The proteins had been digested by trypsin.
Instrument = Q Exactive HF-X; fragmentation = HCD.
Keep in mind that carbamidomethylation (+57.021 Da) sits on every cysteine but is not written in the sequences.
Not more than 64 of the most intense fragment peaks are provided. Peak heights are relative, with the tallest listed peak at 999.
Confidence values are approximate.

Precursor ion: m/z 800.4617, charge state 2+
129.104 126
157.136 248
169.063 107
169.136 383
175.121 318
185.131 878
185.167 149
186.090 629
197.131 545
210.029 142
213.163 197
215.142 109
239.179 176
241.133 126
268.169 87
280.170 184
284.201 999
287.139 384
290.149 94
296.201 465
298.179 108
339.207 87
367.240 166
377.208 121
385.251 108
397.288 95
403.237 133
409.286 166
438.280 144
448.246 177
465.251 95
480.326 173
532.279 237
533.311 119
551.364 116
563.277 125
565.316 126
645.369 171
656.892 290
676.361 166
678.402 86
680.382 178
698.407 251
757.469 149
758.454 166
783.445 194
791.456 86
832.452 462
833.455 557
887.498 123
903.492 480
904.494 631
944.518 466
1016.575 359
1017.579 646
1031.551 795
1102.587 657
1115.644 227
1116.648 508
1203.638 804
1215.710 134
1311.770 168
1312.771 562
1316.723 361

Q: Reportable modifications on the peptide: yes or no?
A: None.

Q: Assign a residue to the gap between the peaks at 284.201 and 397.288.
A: Gap of 113.087 observed, consistent with residue mass 113.084 for leucine or isoleucine (L/I).

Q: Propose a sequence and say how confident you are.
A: ALVLTASGELIELDR
Confidence: 99%

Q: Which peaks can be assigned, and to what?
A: {"157.136": "a2", "175.121": "y1", "185.131": "b2", "284.201": "b3", "290.149": "y2", "385.251": "internal VLTA", "397.288": "b4", "403.237": "y3", "480.326": "b5-H2O", "532.279": "y4", "551.364": "b6-H2O", "645.369": "y5", "758.454": "y6", "791.456": "parent-H2O^2", "887.498": "y7", "944.518": "y8", "1031.551": "y9", "1102.587": "y10", "1203.638": "y11", "1316.723": "y12"}
Probable second peptide in the scan: ANTPVVLAGVLDATEK/2 at m/z 799.46, with b2 186.090, b3 287.139, y3 377.208, y4 448.246, y5 563.277, y6 676.361, y8 832.452, y9 903.492, y10 1016.575, y11 1115.644, y13 1311.770